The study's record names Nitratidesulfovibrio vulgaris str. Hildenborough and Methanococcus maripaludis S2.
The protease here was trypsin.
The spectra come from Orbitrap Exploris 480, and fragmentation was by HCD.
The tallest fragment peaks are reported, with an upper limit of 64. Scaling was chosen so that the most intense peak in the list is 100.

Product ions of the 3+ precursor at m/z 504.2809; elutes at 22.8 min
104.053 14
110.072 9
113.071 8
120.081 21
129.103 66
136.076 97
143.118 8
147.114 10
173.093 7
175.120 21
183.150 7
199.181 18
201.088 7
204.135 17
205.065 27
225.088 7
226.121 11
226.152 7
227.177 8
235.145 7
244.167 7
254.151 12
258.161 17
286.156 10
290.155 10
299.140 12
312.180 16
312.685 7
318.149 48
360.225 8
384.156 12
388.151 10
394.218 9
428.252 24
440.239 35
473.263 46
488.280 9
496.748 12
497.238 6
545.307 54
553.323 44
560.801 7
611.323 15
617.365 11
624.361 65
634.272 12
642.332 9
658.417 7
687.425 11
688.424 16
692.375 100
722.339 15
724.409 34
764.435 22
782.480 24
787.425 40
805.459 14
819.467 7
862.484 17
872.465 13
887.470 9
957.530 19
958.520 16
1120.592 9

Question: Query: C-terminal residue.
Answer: That is arginine (R).

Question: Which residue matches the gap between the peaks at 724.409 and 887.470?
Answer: Observed 163.061, residue mass 163.063, matched to tyrosine (Y).

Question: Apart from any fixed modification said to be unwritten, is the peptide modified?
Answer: The answer is no.

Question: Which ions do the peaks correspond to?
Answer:
y(1) +R	175.120
y(2) +H	312.180
y(3) +Q	440.239
y(4) +L	553.323
y(5) +A	624.361
y(5)^2	312.685
y(6) +Y	787.425
y(6)^2	394.218
y(8) +GL	957.530
y(9) +Y	1120.592
y(9)^2	560.801
y(10)^2 +Y	642.332
b(5)	611.323
b(6) +L	724.409
b(7) +Y	887.470
internal-YYG	384.156
internal-YYGL	497.238
imm H	110.072
imm Y	136.076

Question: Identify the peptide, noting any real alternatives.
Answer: KVYYGLYALQHR
Match confidence: secure
Another precursor seems to contribute: M[+15.9949]GLFGGAGVGK (2+), giving y(1) 147.114, y(2) 204.135, b(2) 205.065, b(3) 318.149, y(4) 360.225, y(7) 545.307, y(8) 692.375, y(9) 805.459, y(10) 862.484